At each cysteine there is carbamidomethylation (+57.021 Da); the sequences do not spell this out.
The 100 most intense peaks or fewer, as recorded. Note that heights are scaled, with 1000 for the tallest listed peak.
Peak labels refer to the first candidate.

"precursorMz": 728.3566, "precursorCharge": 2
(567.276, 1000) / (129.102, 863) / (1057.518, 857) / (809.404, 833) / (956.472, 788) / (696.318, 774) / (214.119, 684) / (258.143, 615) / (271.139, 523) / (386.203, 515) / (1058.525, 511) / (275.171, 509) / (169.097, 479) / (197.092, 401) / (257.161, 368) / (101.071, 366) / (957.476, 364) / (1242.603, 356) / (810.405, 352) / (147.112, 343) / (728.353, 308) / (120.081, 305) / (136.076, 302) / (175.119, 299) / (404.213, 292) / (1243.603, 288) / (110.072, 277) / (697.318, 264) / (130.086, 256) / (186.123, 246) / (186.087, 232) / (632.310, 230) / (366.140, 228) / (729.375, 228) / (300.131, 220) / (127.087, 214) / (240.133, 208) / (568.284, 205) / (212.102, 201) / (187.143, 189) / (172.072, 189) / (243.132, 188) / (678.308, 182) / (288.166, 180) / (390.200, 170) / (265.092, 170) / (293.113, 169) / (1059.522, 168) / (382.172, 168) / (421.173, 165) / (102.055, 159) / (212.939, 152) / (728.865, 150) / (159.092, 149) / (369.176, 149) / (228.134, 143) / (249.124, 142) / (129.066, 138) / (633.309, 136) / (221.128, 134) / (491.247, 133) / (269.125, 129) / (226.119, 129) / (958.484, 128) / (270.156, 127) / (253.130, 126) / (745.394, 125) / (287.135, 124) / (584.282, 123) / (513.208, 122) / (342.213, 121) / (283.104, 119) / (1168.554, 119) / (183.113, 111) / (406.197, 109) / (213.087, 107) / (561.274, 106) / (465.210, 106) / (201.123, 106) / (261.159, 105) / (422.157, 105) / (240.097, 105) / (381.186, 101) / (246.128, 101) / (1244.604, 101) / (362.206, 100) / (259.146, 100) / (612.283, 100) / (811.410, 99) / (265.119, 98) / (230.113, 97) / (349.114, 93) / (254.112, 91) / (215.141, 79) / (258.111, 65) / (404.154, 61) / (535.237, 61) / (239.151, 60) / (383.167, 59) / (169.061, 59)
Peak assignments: y1 +K (147.112), y2 +Q (275.171), y3 +E (404.213), y4 +Y (567.276), y5 +E (696.318), y6 +L (809.404), y7 +F (956.472), y8 +T (1057.518), y10 +GQ (1242.603), b2 +VN (214.119), b3 +G (271.139), y1-H2O (129.102), y1-NH3 (130.086), y2-H2O (257.161), y2-NH3 (258.143), y3-H2O (386.203), y5-H2O (678.308), y9-NH3 (1168.554), y9-H2O++ (584.282), b2-NH3 (197.092), b3-H2O (253.130), b3-NH3 (254.112), b4-H2O (381.186), b4-NH3 (382.172), a2 (186.123), parent++ (728.353), internal NG (172.072), internal GQ (186.087), internal QT-H2O (212.102), internal TF-CO (221.128), internal QT (230.113), internal LE (243.132), internal TF (249.124), internal FL (261.159), internal EY-CO (265.119), internal GQT-H2O (269.125), internal GQT (287.135), internal EY (293.113), internal NGQ (300.131), internal TFL (362.206), internal FLE (390.200), internal LEY (406.197), internal YEQ (421.173), internal EYE (422.157), internal TFLE (491.247), internal LEYE (535.237), immonium Q (101.071), immonium E (102.055), immonium F (120.081), immonium Y (136.076), y2-NH3 isotope (259.146), y4 isotope (568.284), y5 isotope (697.318), y6 isotope (810.405), y6 2nd isotope (811.410), y7 isotope (957.476), y7 2nd isotope (958.484), y8 isotope (1058.525), y8 2nd isotope (1059.522), y10 isotope (1243.603), y10 2nd isotope (1244.604)
Proposed sequence: VNGQTFLEYEQK
Confidence: very high
Formula: C65H98N16O22
Mass error: -3.8 ppm
From protein: Galectin (DPMN_087444, A0A9D4KST6)
Position in protein: 112-123
Taxon: Dreissena polymorpha
Precursor neutral mass: 1454.699 Da
Apparently also in the isolation window: NKVWLDPNETNEIANANSR, charge 3, m/z 729.03; its peaks: y1 (175.119), b3 (342.213), y5 (561.274), y6 (632.310), y7 (745.394)

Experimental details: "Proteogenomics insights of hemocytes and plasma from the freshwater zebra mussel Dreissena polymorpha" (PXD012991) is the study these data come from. In terms of species, the sample is from Dreissena polymorpha. Enzyme: trypsin. Mass spectrometer used: Q Exactive.